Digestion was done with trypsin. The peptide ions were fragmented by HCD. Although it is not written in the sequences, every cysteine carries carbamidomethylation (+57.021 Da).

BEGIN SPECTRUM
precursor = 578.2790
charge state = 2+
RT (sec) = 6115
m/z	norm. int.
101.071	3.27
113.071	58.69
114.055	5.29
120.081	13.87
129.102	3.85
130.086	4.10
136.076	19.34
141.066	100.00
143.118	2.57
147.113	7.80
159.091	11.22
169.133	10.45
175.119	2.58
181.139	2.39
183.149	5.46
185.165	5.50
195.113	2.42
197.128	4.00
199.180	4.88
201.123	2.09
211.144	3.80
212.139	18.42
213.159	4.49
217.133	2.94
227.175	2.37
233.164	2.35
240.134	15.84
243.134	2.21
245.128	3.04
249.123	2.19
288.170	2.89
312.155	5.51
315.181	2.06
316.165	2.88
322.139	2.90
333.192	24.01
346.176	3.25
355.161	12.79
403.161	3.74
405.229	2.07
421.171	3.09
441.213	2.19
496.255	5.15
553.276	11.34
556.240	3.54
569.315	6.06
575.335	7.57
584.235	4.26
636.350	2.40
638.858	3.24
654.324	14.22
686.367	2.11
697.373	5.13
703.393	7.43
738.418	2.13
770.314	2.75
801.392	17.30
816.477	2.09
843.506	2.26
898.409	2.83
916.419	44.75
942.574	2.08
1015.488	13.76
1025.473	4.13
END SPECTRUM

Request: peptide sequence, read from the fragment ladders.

The precursor is at m/z 578.2790, its charge is 2+, and its neutral mass is 1154.543 Da.

y series | from C-terminus | start H2O + H+ (19.018):
y1 147.113: +128.095 = K
y2 333.192: +186.079 = W
y3 496.255: +163.063 = Y
y4 553.276: +57.021 = G
y5 654.324: +101.048 = T
y6 801.392: +147.068 = F
y7 916.419: +115.027 = D
y8 1015.488: +99.069 = V
From the last y ion to the intact peptide (MH+): 140.06 = P with the terminal +43.01

b series from the N-terminal end, starting value H+ (1.007):
b1 141.066: +140.059 = P with the terminal +43.01
b2 240.134: +99.068 = V
b3 355.161: +115.027 = D

Peptide matched to the spectrum: [Carbamyl]-PVDFTGYWK, computed mass 1154.540 Da.

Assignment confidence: 0.99
Fragment annotation: 147.113: y1 | 333.192: y2 | 496.255: y3 | 553.276: y4 | 654.324: y5 | 801.392: y6 | 916.419: y7 | 1015.488: y8 | 141.066: b1 | 240.134: b2 | 355.161: b3 | 129.102: y1-H2O | 130.086: y1-NH3 | 315.181: y2-H2O | 316.165: y2-NH3 | 898.409: y7-H2O | 113.071: a1 | 212.139: a2 | 249.123: int. FT | 322.139: int. TGY | 421.171: int. DFTG | 120.081: imm. F | 136.076: imm. Y | 159.091: imm. W